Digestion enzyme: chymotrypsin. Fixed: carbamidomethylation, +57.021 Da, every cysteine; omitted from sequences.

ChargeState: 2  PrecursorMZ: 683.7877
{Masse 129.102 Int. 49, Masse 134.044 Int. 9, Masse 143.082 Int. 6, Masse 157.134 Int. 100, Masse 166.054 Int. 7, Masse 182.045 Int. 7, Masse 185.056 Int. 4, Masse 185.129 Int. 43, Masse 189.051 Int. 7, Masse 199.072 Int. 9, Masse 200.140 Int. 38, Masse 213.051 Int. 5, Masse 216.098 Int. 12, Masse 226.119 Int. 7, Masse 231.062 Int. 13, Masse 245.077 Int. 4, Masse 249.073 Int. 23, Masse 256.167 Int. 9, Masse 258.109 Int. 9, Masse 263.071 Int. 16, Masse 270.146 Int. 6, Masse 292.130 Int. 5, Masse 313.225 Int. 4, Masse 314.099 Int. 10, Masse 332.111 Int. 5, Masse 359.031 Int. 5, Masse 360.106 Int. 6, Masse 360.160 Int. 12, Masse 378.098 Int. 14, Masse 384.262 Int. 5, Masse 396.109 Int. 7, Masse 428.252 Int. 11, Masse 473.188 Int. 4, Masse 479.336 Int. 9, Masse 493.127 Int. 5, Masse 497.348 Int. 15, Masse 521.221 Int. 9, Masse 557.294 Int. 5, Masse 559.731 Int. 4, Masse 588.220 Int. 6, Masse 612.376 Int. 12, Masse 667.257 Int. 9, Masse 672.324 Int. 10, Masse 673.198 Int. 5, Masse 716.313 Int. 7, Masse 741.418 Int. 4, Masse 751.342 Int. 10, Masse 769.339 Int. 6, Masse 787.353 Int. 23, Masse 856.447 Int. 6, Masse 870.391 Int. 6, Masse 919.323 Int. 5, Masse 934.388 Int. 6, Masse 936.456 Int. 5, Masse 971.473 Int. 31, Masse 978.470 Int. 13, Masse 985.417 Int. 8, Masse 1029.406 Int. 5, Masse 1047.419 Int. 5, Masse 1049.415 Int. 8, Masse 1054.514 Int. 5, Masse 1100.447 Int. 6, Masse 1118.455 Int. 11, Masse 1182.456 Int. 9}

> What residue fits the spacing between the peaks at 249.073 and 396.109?
Gap 147.036: methionine (M) with oxidation, residue mass 147.035.

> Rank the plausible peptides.
* AIAKLDEDDM[+15.9949]DD [0.99]

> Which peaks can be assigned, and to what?
134.044: y1 +D; 249.073: y2 +D; 396.109: y3 +M[+15.9949]; 1182.456: y10; 185.129: b2 +AI; 256.167: b3 +A; 384.262: b4 +K; 497.348: b5 +L; 612.376: b6 +D; 741.418: b7 +E; 856.447: b8 +D; 971.473: b9 +D; 231.062: y2-18; 332.111: y3-64; 378.098: y3-18; 493.127: y4-18; 919.323: y8-64; 1047.419: y9-64; 1118.455: y10-64; 479.336: b5-18; 1054.514: b10-64; 157.134: a2; 200.140: internal AK; 245.077: internal DE; 263.071: internal DM[+15.9949]; 313.225: internal IAK; 360.106: internal DED; 428.252: internal AKLD; 473.188: internal LDED

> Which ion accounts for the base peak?
m/z 157.134 corresponds to a2, i.e. the first 2 residues (AI), charge 1+, minus CO.